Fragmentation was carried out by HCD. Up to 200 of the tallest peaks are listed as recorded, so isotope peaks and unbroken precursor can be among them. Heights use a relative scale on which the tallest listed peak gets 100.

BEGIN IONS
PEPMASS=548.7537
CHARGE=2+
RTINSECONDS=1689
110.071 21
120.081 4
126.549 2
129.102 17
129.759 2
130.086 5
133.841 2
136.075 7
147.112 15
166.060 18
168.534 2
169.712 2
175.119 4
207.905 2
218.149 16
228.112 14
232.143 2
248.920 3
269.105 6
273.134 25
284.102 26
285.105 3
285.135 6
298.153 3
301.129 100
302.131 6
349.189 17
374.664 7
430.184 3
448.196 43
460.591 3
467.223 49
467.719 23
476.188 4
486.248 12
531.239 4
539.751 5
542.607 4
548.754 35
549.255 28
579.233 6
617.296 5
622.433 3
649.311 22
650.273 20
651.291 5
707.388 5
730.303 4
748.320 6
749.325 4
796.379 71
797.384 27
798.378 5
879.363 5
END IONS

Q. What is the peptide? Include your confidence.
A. YHFYHMAK (99%)

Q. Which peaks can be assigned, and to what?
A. 110.071 = imm H, 120.081 = imm F, 129.102 = y1-H2O, 130.086 = y1-NH3, 136.075 = imm Y, 147.112 = y1, 218.149 = y2, 269.105 = internal HM, 273.134 = a2, 285.135 = internal HF, 301.129 = b2, 302.131 = b2 isotope, 349.189 = y3, 374.664 = b5²⁺, 430.184 = b3-H2O, 448.196 = b3, 467.223 = y7²⁺, 486.248 = y4, 539.751 = prec-H2O²⁺, 548.754 = prec²⁺, 549.255 = prec²⁺ isotope, 579.233 = internal FYHM, 649.311 = y5, 730.303 = b5-H2O, 748.320 = b5, 749.325 = b5 isotope, 796.379 = y6, 797.384 = y6 isotope, 879.363 = b6

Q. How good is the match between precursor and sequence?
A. -2.9 ppm, based on a calculated m/z of 548.7553.

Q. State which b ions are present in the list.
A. b2, b3, b5 and b6.

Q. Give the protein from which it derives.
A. Sulfotransferase 1A1 (SULT1A1, P50225), residues 140 to 147; the same sequence is also encoded elsewhere (other genes: 1).